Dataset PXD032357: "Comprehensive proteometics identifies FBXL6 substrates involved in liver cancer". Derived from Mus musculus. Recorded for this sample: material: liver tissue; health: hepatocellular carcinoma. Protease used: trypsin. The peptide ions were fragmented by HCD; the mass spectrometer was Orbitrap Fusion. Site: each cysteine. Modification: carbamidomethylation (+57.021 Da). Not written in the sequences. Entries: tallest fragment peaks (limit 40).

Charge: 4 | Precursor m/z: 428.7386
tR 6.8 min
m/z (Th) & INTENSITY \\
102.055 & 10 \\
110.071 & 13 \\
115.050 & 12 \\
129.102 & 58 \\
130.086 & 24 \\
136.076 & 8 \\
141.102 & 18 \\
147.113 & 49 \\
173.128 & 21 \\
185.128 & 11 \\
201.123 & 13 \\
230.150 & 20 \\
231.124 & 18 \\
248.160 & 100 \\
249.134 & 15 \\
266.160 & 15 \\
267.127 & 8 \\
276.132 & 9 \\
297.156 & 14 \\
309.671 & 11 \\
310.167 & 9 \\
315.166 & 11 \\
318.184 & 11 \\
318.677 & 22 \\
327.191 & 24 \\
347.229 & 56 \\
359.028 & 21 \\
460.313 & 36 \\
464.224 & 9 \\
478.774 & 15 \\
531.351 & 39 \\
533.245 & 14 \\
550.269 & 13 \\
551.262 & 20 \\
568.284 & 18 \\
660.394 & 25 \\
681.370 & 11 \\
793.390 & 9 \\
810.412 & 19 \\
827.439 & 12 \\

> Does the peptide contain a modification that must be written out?
Yes. Modification(s): a diglycine remnant of ubiquitin on K8.

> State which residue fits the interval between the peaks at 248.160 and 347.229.
It works out to 99.069, which fits valine (V) (residue mass 99.068).

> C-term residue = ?
Lysine, written K.

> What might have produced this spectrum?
{"KHTNSLEK[+114.0429]EALVTK": "high, 99%"}

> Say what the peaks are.
102.055: imm(E)
110.071: imm(H)
129.102: y1-H2O
130.086: y1-NH3
147.113: y1
173.128: int(SL-CO)
185.128: int(AL)
201.123: int(SL)
230.150: y2-H2O
248.160: y2
249.134: b2-NH3
266.160: b2
276.132: b5-NH3++
297.156: int(NSL-H2O)
315.166: int(NSL)
347.229: y3
460.313: y4
464.224: b4-NH3
531.351: y5
550.269: b5-H2O
551.262: b5-NH3
568.284: b5
660.394: y6
681.370: b6
793.390: b7-NH3
810.412: b7